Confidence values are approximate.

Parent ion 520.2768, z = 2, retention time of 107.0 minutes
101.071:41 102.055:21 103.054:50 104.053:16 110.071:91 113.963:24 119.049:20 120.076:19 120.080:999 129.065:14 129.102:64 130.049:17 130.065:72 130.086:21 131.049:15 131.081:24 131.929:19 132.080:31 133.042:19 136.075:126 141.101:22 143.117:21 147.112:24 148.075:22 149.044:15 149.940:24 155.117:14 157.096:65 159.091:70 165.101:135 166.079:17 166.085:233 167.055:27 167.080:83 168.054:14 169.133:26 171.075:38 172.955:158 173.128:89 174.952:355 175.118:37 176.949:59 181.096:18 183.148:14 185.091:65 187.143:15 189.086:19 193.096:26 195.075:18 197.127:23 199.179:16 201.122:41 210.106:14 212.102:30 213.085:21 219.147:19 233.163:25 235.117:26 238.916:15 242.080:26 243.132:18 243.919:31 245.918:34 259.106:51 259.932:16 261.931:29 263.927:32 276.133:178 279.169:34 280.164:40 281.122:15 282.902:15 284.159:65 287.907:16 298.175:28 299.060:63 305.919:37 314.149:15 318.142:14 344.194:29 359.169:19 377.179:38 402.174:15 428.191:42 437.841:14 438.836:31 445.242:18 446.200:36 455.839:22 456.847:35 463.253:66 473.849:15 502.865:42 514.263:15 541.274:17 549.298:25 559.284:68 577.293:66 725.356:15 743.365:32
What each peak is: y1 +F = 166.085, y2 +I = 279.169, y4 +PS = 463.253, b2 +FQ = 276.133, b3 +T = 377.179, b5 +SI = 577.293, y1-H2O = 148.075, y4-H2O = 445.242, b2-NH3 = 259.106, b3-H2O = 359.169, b4-H2O = 446.200, b5-H2O = 559.284, b7-H2O = 743.365, a5 = 549.298, SIP-H2O internal = 280.164, SIP internal = 298.175, imm. Q = 101.071, imm. F = 120.080
Sequence: FQTSIPSIF (very strong, 98%)
Molecular formula: C50H74N10O14; Bond coverage: 5 of 8; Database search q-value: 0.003; Measured neutral mass: 1038.539 Da

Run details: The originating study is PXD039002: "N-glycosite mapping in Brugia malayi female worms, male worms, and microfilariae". The sample originates from Brugia malayi. Sample details: material: microfilariae; time: microfilariae; treatment: PNGase F deglycosylation in 18O water; extract: total tryptic peptides (no enrichment). Proteins were cut into peptides with trypsin. Instrument and fragmentation method: Q Exactive, HCD.